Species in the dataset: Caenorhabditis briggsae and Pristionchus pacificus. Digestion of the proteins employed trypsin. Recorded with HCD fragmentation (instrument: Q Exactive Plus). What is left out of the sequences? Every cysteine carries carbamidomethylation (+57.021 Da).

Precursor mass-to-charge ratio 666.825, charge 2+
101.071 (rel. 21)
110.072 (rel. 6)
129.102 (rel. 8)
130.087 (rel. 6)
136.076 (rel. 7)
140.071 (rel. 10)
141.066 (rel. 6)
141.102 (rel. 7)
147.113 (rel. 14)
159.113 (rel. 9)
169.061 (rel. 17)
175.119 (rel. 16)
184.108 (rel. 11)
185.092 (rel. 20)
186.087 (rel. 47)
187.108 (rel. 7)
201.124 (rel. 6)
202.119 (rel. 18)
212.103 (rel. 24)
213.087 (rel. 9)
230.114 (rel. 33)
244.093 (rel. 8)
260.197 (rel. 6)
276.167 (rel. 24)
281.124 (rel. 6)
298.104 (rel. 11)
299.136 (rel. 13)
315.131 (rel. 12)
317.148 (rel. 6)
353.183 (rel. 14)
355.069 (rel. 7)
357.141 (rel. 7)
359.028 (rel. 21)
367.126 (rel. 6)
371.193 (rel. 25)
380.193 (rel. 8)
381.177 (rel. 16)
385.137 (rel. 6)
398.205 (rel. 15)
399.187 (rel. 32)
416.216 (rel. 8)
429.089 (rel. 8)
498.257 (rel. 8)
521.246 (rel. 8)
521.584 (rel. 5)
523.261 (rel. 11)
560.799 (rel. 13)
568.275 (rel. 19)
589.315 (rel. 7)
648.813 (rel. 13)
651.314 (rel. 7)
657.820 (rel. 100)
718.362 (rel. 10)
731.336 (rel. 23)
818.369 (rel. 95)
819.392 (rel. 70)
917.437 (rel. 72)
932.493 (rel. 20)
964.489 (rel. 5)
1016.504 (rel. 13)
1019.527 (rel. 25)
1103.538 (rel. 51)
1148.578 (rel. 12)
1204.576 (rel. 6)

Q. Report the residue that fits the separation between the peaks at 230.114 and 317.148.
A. The spacing of 87.034 matches serine (S), whose residue mass is 87.032.

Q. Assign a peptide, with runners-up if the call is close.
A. QTSVVSYYETR
How sure: confident

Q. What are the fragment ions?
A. a1 at 101.071; immonium Y at 136.076; SV-CO internal at 159.113; y1 at 175.119; SV internal at 187.108; a2 at 202.119; b2-H2O at 212.103; b2-NH3 at 213.087; b2 at 230.114; y2 at 276.167; b3-H2O at 299.136; b3 at 317.148; b4-H2O at 398.205; b4-NH3 at 399.187; b4 at 416.216; b5-NH3 at 498.257; y4 at 568.275; parent-H2O(2+) at 657.820; y5 at 731.336; y6 at 818.369; y7 at 917.437; y8 at 1016.504; y9 at 1103.538; y10 at 1204.576

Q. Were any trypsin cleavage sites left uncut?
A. Count: 0.

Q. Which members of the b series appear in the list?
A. b2, b3 and b4.